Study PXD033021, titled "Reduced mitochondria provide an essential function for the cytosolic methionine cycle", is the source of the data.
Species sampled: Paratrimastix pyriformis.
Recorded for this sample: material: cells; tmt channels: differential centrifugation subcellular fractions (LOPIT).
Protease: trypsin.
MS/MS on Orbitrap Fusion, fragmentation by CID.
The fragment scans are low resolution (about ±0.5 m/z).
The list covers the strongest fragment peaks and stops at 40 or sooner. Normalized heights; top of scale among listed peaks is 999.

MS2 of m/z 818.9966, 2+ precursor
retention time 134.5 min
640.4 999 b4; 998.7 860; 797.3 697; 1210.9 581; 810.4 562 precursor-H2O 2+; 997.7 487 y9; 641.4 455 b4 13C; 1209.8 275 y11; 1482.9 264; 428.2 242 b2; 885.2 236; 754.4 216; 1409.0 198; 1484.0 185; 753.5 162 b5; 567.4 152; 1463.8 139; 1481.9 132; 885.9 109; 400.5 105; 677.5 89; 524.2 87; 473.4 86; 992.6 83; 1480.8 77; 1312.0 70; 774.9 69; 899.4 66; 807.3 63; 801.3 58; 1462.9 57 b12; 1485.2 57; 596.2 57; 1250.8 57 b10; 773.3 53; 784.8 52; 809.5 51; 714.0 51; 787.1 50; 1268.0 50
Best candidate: (+229.16)-PTPDLPTLSVLVR
Estimated probability: 99%
PTMs: a TMT 6/10/11-plex tag on the N-terminus
Calculated monoisotopic mass: 1635.9762 Da
Precursor error: +1.5 ppm
Explained intensity: 40%
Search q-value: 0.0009
Observed mass: 1635.979 Da
Order not fixed by the main ion series: P1-T2, P3-D4, P6-V10, L11-V12